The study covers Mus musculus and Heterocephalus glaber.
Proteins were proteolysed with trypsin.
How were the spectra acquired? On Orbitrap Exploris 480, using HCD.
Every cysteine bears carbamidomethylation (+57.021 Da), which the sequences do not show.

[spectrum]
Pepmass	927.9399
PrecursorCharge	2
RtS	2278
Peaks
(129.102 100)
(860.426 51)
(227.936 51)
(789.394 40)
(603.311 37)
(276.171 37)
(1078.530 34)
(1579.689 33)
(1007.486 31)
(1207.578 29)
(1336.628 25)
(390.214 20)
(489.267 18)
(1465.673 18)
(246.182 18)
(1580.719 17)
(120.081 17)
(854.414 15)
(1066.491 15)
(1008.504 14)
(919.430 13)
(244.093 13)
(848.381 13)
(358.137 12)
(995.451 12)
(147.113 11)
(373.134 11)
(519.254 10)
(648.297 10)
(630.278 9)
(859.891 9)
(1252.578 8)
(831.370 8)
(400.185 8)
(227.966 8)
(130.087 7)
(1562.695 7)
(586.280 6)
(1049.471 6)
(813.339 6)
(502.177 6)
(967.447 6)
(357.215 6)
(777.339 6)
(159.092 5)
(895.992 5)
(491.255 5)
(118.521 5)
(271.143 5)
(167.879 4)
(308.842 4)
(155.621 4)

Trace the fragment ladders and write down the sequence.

The uncharged mass of the precursor at m/z 927.9399 (2+) is 1853.865 Da.

y ions, from the C-terminus, starting at water plus a proton (19.018):
y1 147.113: +128.095 = K
y2 246.182: +99.069 = V
y4 489.267: +243.085 = possibly D + Q, or E + N, or G + W (order not shown)
y5 603.311: +114.044 = N
y6 789.394: +186.083 = W
y7 860.426: +71.032 = A
y8 1007.486: +147.060 = F
y9 1078.530: +71.044 = A
y10 1207.578: +129.048 = E
y11 1336.628: +129.050 = E
y12 1465.673: +129.045 = E
Gap between the last y ion and the whole peptide (MH+): 389.20 = a stretch that the mass alone does not identify

In the b series, reading runs from the N-terminus and begins at a proton (1.007):
b2 276.171: +275.164 = possibly F + K (order not shown)
b3 390.214: +114.043 = N
b4 519.254: +129.040 = E
b5 648.297: +129.043 = E
b6 777.339: +129.042 = E
b7 848.381: +71.042 = A
b8 995.451: +147.070 = F
b9 1066.491: +71.040 = A
b10 1252.578: +186.087 = W

So far the sequence reads {275.164}NEEEAFAWN{243.085}VK, with masses in place of the unread parts.

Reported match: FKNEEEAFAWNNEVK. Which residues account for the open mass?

FK weighs 275.163, for the gap of 275.164.
NE weighs 243.086, for the gap of 243.085.
Whole peptide: calculated 1853.858 Da, measured 1853.865.

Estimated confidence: 0.99
Labelled peaks: 147.11 y1 | 246.18 y2 | 489.27 y4 | 603.31 y5 | 789.39 y6 | 860.43 y7 | 1007.49 y8 | 1078.53 y9 | 1207.58 y10 | 1336.63 y11 | 1465.67 y12 | 1579.69 y13 | 854.41 y14^2 | 276.17 b2 | 390.21 b3 | 519.25 b4 | 648.30 b5 | 777.34 b6 | 848.38 b7 | 995.45 b8 | 1066.49 b9 | 1252.58 b10 | 129.10 y1-H2O | 130.09 y1-NH3 | 357.22 y3-H2O | 586.28 y5-NH3 | 1562.70 y13-NH3 | 630.28 b5-H2O | 1049.47 b9-NH3 | 967.45 a8 | 919.43 precursor-NH3^2 | 244.09 internal-NE | 358.14 internal-NNE | 373.13 internal-NEE | 502.18 internal-NEEE | 120.08 Imm-F | 159.09 Imm-W